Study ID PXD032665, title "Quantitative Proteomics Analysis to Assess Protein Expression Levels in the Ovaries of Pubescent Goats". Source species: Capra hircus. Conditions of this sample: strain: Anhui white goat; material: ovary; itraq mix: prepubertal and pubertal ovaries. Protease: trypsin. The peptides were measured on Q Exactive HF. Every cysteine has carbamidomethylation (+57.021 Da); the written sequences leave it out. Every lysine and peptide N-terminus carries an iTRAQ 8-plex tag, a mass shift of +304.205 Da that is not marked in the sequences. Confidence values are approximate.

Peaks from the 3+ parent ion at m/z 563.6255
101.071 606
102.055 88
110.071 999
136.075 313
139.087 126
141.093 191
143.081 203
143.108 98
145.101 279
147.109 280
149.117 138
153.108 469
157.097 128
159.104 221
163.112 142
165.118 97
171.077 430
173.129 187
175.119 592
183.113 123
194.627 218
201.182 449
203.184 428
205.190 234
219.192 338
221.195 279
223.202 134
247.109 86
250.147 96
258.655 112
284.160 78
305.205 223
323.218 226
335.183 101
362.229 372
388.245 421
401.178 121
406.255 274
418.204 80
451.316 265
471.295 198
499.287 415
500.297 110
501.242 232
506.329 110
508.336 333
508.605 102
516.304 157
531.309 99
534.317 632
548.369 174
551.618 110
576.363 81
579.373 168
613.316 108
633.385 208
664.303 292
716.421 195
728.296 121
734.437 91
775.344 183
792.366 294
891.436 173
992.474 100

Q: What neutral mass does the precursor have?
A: Computed: 1687.855 Da. Method: (m/z − 1.00728) × 3.

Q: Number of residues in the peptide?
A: Its length is 11 residues.

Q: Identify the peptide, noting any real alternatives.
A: TQVTVQYM(+15.99)QDR
Certainty: 99%

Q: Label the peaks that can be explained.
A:
101.071,immonium Q
136.075,immonium Y
175.119,y1
401.178,y3-NH3
406.255,b1
418.204,y3
501.242,y4-CH4SO
506.329,a2
516.304,b2-H2O
534.317,b2
633.385,b3
664.303,y5-CH4SO
716.421,b4-H2O
728.296,y5
734.437,b4
792.366,y6-CH4SO
992.474,y8-CH4SO

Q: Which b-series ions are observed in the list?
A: b1, b2, b3 and b4.